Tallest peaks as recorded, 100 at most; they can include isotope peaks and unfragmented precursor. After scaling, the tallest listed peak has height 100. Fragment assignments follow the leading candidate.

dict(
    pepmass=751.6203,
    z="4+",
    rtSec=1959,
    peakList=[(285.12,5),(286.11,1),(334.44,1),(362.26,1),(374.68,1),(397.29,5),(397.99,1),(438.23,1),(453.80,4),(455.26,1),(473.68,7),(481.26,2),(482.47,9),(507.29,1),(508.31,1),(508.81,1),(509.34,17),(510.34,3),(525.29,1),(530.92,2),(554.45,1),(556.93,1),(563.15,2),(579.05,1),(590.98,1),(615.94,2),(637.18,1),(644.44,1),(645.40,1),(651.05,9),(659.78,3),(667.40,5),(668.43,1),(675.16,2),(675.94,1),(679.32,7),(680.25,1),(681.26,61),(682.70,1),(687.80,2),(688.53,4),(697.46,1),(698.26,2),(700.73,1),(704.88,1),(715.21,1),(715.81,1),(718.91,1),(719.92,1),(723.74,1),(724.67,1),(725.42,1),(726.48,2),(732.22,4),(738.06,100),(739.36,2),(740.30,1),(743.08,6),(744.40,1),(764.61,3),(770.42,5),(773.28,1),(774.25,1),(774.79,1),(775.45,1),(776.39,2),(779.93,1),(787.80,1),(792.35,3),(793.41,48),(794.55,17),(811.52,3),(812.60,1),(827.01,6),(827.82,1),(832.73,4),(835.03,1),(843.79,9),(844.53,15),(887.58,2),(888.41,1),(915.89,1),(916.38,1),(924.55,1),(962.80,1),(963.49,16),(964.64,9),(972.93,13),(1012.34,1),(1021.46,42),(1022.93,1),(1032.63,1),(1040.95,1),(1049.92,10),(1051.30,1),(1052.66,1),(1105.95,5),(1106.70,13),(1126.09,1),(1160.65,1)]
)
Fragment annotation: y7 (667.40), y9 (811.52), y22++ (972.93), y23++ (1021.46), y23+++ (681.26), y24++ (1049.92), y25++ (1105.95), y25+++ (738.06), b2 (509.34), b5 (793.41), b7 (963.49), y19++ or b16++ (843.79), b2 isotope (510.34), y7 isotope (668.43), b5 isotope (794.55), y9 isotope (812.60), b7 isotope (964.64)
Best candidate: [TMTpro]-GFP[Oxidation]GNP[Oxidation]GPP[Oxidation]GSP[Oxidation]GAAGHQGAIGSP[Oxidation]GPAGPR (prob. 60%)

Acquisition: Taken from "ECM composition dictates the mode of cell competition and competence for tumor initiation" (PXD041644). Biological source: Mus musculus. Recorded for this sample: material: dermis. The digestion used trypsin. Peptides were fragmented with CID and the spectra were recorded on Orbitrap Fusion Lumos. Expect fragment mass errors of up to 0.5 m/z.